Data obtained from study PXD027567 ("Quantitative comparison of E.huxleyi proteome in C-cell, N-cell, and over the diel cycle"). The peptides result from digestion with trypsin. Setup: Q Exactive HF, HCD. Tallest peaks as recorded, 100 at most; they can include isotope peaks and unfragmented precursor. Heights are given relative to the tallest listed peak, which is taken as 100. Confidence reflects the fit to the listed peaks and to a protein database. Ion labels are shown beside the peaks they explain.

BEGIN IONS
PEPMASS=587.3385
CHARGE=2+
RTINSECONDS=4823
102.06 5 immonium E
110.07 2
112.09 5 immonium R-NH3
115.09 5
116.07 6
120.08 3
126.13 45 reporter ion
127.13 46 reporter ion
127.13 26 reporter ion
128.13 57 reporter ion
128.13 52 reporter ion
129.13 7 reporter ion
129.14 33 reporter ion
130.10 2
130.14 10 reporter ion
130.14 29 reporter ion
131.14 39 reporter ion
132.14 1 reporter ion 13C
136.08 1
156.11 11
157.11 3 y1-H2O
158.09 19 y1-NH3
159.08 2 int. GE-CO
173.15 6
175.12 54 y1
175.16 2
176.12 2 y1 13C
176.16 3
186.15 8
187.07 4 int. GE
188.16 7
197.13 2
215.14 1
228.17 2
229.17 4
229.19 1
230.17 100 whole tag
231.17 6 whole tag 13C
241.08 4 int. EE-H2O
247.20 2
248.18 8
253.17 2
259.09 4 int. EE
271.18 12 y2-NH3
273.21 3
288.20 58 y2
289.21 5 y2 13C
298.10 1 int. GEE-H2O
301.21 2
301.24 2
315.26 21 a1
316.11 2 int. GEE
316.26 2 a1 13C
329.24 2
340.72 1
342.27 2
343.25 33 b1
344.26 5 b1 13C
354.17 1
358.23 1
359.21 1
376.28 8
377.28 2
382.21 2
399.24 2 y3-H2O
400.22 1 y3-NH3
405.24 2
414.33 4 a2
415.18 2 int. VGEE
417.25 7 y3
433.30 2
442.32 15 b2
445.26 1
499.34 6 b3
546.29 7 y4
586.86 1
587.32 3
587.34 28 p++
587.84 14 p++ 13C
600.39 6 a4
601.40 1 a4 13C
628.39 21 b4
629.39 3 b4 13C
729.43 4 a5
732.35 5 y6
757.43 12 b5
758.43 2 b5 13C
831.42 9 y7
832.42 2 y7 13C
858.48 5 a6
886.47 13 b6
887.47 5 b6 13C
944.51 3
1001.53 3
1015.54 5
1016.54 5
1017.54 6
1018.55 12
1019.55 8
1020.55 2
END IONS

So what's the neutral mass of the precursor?
Applying (m/z − 1.00728) × 2 yields 1172.662 Da.

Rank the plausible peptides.
[+229.1629]-IVGEEELR
Match confidence: very high

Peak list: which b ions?
b1, b2, b3, b4, b5 and b6.